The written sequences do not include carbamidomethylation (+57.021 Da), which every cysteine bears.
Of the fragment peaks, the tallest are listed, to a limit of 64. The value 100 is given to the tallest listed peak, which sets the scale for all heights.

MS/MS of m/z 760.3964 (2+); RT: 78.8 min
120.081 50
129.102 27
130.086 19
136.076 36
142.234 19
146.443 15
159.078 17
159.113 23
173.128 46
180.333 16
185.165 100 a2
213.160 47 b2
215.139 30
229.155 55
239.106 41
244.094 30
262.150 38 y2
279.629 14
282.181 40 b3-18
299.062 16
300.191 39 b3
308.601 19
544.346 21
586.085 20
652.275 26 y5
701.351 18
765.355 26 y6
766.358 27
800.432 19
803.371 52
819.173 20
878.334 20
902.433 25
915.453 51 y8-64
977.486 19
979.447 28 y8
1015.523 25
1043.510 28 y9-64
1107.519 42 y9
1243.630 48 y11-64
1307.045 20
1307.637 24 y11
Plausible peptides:
1. IVSLQDVLM(ox)QDSR, 99%
Elemental formula: C63H110N18O23S; Precursor error: +4.6 ppm; Cleavages seen: 7 of 12; Neutral mass: 1518.778 Da; Cleavage: one end was not made by the enzyme

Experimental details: The sample is from Homo sapiens. Sample conditions: strain: SMS-CTR; material: rhabdomyosarcoma cell line; genotype: HRAS Q61K mutant; extract: multiplexed kinase inhibitor bead enrichment. Digested with trypsin. The peptide ions were fragmented by HCD; the mass spectrometer was Q Exactive HF.